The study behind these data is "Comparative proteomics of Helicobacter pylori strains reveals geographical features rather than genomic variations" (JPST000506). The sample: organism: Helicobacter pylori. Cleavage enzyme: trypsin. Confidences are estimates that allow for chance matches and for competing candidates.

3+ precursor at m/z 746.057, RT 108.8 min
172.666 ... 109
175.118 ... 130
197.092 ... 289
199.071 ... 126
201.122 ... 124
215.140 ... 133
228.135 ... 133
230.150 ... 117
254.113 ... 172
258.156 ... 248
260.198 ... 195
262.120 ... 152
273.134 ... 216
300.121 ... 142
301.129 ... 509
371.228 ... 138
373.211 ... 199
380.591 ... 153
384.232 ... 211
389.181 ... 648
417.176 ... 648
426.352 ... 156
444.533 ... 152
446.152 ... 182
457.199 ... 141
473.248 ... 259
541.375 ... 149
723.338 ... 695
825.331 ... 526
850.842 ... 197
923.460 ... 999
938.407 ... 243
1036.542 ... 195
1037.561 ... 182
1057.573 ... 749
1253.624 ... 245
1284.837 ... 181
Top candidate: HYETM[+15.9949]FILKPTLVEEEIK (probable)
Explained intensity: 28%
Backbone bonds with an ion: 5 of 17
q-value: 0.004
Source protein: Small ribosomal subunit protein bS6 (rpsF, P56013)
Protein positions: 3-20
Organism: Helicobacter pylori
Precursor neutral mass: 2235.149 Da
Order taken from the database: H1-Y2, E3-F6, L8-K9, P10-E16, I17-K18
Identified fragments:
260.20  y2
273.13  a2
301.13  b2
371.23  y3-H2O
825.33  b6
938.41  b7
1036.54  b17-H2O++
1057.57  y9